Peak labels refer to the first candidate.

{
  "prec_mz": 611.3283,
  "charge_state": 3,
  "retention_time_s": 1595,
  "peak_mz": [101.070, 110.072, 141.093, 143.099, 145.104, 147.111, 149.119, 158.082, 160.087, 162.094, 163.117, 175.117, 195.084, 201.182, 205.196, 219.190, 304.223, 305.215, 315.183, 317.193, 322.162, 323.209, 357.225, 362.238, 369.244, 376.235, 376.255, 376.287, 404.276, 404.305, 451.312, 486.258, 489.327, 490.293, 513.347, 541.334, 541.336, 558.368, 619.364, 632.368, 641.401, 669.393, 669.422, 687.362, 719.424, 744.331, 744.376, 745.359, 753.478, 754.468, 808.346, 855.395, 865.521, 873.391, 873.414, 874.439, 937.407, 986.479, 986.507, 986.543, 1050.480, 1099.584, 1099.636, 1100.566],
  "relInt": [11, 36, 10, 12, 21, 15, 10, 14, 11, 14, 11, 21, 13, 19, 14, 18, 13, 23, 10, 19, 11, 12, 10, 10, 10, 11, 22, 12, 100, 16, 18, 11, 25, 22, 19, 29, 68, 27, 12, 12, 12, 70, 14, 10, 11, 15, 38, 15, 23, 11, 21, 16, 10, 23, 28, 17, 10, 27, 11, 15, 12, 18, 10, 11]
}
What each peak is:
175.117,y(1)
808.346,y(7)
937.407,y(8)
1050.480,y(9)
404.276,b(1)
541.336,b(2)
669.393,b(3)
986.479,y(9)-CH4SO
376.287,a(1)
513.347,a(2)
641.401,a(3)
101.070,immonium Q
110.072,immonium H
Proposed sequence: (itraq8)-VHQILEGSNEVM(ox)R, probability 90%
Modified residues: an iTRAQ 8-plex tag on the N-terminus and oxidation on M12
Chemical formula: C70[13C]7H130N23[15N]O25S
Monoisotopic mass: 1830.9565 Da
Intensity explained: 34%
Observed mass: 1830.963 Da
Stretches of unproven order: G7-M12

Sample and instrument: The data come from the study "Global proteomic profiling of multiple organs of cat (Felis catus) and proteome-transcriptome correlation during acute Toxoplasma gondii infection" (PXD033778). organism=Felis catus. Digestion enzyme: trypsin. The mass spectrometer used for acquisition was TripleTOF 5600.